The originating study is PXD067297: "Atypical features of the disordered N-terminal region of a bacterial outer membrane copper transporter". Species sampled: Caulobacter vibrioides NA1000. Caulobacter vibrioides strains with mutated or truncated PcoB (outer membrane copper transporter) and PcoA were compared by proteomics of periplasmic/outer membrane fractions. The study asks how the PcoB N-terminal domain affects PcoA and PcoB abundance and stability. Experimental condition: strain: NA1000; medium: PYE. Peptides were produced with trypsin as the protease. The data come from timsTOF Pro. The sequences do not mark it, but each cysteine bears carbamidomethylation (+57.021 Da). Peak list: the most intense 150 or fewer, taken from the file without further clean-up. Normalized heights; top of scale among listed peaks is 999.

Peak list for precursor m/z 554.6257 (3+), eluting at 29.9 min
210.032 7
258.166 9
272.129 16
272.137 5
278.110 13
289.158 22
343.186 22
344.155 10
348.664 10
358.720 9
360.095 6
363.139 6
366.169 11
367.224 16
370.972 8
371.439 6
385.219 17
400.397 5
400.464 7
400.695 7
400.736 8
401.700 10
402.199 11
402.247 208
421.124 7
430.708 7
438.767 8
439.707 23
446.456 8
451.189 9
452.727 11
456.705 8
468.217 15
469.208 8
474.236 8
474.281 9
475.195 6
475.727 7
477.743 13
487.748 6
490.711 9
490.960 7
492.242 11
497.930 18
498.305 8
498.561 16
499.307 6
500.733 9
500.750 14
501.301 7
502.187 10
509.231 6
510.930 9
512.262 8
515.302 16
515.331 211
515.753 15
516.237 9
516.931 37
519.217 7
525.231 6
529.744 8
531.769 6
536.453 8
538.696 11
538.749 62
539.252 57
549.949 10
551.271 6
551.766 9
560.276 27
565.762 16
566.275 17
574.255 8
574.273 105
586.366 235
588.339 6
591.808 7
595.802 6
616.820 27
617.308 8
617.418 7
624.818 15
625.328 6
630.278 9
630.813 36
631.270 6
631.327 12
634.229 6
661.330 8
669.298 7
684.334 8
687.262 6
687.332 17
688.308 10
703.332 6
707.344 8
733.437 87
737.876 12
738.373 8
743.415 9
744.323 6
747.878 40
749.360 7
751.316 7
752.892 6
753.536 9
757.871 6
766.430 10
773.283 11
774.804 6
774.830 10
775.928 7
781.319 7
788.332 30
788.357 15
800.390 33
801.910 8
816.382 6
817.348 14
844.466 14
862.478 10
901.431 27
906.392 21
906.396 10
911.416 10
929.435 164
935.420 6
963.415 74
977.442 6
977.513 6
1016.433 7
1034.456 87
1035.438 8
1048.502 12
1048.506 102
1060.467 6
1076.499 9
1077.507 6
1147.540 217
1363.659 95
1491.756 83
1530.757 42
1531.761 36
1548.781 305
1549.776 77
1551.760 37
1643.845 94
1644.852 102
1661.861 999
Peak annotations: precursor = 1661.861, y(13) = 1548.781, y(5) = 586.366, b(10) = 1147.540, y(4) = 515.331, y(3) = 402.247, b(8) = 929.435, b(10)^2 = 574.273, a(9) = 1048.506, y(11) = 1363.659, y(6) = 733.437, y(12) = 1491.756, y(13) M+1 = 1549.776, b(9)^2 = 538.749, b(9)^2 M+1 = 539.252, y(13)-18 = 1530.757, y(13)^3 = 516.931, y(13)-18 M+1 = 1531.761, b(11)^2 = 630.813, b(7) = 800.390, b(6)^2 = 343.186, y(2) = 289.158, y(3)-17 = 385.219, b(10)-17^2 = 565.762, y(6)^2 = 367.224, y(10)^2 = 624.818, y(7)-18 = 844.466, y(12)-17^2 = 737.876, b(8)-18 = 911.416, y(7) = 862.478, int(DRDD) = 502.187, y(4)^2 = 258.166, b(9) = 1076.499, b(8)-17^2 = 456.705, y(4)-17 = 498.305, y(12)-17^2 M+1 = 738.373, b(9)-18^2 = 529.744, b(7)^2 = 400.695, y(8) = 977.513, b(9) M+1 = 1077.507, y(2)-17 = 272.137
Sequence: LGKDRDDEFAILNR (confident, 99%)
Mods: none; Monoisotopic mass: 1660.8533 Da; Backbone bonds with an ion: 11 of 13; From protein: DNA-directed RNA polymerase subunit beta (rpoB, B8GZW7); Location: 962-975; Protein's organism: Caulobacter vibrioides; Precursor neutral mass: 1660.855 Da; Order not shown by the fragments: R5-D6, N13-R14